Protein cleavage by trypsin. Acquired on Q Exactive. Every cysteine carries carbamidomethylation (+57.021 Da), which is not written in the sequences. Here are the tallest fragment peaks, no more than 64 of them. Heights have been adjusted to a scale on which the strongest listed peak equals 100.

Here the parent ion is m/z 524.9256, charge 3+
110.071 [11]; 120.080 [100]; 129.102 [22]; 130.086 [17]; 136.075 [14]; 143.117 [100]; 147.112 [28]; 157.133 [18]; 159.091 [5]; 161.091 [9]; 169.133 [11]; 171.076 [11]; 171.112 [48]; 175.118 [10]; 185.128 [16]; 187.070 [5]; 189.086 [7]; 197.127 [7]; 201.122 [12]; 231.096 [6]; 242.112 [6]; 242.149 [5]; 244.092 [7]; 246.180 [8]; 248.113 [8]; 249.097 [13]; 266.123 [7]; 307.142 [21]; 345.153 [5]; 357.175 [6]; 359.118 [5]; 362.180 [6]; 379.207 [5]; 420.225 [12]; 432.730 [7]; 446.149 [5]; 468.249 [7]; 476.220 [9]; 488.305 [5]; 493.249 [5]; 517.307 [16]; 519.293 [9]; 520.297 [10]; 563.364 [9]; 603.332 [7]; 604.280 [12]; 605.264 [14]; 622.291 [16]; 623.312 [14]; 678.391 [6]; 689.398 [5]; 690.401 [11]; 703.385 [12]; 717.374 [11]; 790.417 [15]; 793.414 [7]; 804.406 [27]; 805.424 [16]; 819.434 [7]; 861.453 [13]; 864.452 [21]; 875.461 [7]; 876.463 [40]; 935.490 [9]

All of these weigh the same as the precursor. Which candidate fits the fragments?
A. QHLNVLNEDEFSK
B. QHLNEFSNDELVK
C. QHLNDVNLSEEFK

It is B, QHLNEFSNDELVK.

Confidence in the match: high
Fragment assignments: y1 (147.112) | y2 (246.180) | y4 (488.305) | y5 (603.332) | y6 (717.374) | y7 (804.406) | b2 (266.123) | b3 (379.207) | b4 (493.249) | b5 (622.291) | y1-H2O (129.102) | y1-NH3 (130.086) | b2-H2O (248.113) | b2-NH3 (249.097) | b3-NH3 (362.180) | b4-NH3 (476.220) | b5-H2O (604.280) | b5-NH3 (605.264) | LNE internal (357.175) | NDE internal (359.118) | SNDE internal (446.149) | imm H (110.071) | imm F (120.080)